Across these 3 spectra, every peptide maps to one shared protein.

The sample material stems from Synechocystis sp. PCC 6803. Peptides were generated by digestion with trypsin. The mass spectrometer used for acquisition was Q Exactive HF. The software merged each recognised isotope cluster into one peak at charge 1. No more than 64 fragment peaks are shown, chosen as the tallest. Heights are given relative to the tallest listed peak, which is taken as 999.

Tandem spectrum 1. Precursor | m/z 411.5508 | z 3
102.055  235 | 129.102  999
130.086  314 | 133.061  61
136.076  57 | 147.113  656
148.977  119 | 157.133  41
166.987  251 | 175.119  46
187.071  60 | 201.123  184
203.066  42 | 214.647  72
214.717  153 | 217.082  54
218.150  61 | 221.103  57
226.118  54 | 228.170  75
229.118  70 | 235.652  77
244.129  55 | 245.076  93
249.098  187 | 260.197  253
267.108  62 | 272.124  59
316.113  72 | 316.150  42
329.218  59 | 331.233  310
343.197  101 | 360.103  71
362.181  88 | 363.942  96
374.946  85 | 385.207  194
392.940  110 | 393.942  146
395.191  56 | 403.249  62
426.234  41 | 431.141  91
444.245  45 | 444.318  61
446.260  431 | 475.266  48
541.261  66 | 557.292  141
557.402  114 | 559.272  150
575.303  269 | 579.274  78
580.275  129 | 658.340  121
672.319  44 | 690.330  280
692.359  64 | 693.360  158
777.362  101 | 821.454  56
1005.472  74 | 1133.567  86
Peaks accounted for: 147.113 = y1 +K; 260.197 = y2 +L; 331.233 = y3 +A; 446.260 = y4 +D; 575.303 = y5 +E; 690.330 = y6 +D; 777.362 = y7 +S; 1005.472 = y9 +DL; 1133.567 = y10 +K; 228.170 = b2 +VK; 343.197 = b3 +D; 658.340 = b6 +LSD; 129.102 = y1-H2O; 130.086 = y1-NH3; 557.292 = y5-H2O; 672.319 = y6-H2O; 316.113 = internal-EDA; 316.150 = internal-DLS; 360.103 = internal-DED; 431.141 = internal-DEDA; 444.245 = internal-KDLS; 102.055 = imm E
Candidate peptides:
1. VKDLSDEDALK 99%

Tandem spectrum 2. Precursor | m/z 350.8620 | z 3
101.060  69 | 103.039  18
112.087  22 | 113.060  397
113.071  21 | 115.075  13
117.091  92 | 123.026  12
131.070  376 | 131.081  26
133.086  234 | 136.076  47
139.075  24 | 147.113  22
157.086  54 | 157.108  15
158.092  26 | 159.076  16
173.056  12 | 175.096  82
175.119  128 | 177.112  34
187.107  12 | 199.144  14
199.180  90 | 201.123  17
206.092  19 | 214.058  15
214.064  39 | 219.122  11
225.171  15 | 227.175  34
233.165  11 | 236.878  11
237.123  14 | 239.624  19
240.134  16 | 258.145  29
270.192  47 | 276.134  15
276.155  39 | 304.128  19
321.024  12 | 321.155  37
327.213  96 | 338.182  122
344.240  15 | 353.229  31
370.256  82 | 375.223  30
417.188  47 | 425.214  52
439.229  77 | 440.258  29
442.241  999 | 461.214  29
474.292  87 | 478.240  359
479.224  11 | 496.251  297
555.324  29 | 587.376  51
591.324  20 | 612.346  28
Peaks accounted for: 175.119 = y1 +R; 338.182 = y2 +Y; 439.229 = y3 +T; 496.251 = y4 +G; 270.192 = b2 +RL; 327.213 = b3 +G; 442.241 = b4 +D; 555.324 = b5 +I; 612.346 = b6 +G; 157.108 = y1-H2O; 158.092 = y1-NH3; 321.155 = y2-NH3; 478.240 = y4-H2O; 479.224 = y4-NH3; 239.624 = y4-H2O^2; 591.324 = y5-H2O; 425.214 = b4-NH3; 131.081 = internal-GT-CO; 159.076 = internal-GT; 173.056 = internal-GD; 112.087 = imm R-NH3; 136.076 = imm Y
Candidate peptides:
1. RLGDIGTYR 99%

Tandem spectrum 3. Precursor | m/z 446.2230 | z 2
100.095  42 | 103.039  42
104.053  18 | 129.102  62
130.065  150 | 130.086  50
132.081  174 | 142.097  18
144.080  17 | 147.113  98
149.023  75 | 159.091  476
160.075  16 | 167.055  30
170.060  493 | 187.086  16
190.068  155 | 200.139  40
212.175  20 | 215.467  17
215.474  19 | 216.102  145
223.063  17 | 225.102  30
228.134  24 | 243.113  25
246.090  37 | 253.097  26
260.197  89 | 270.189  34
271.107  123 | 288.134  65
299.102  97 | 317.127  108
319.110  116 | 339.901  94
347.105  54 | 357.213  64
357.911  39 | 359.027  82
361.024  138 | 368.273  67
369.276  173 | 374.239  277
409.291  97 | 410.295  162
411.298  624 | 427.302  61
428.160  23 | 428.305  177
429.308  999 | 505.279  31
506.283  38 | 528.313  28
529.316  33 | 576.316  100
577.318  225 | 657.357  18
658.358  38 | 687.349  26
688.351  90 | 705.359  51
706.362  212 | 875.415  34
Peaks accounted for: 147.113 = y1 +K; 260.197 = y2 +I; 374.239 = y3 +N; 505.279 = y4 +M; 576.316 = y5 +A; 705.359 = y6 +E; 129.102 = y1-H2O; 130.086 = y1-NH3; 357.213 = y3-NH3; 687.349 = y6-H2O; 288.134 = a2; 104.053 = imm M; 159.091 = imm W
Candidate peptides:
1. WEAMNIK 99%

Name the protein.
Small ribosomal subunit protein uS13 (rpsM, P73299).

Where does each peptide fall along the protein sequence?
VKDLSDEDALK (45-55), WEAMNIK (73-79), RLGDIGTYR (80-88).

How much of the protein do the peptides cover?
27 out of 127 residues (21%).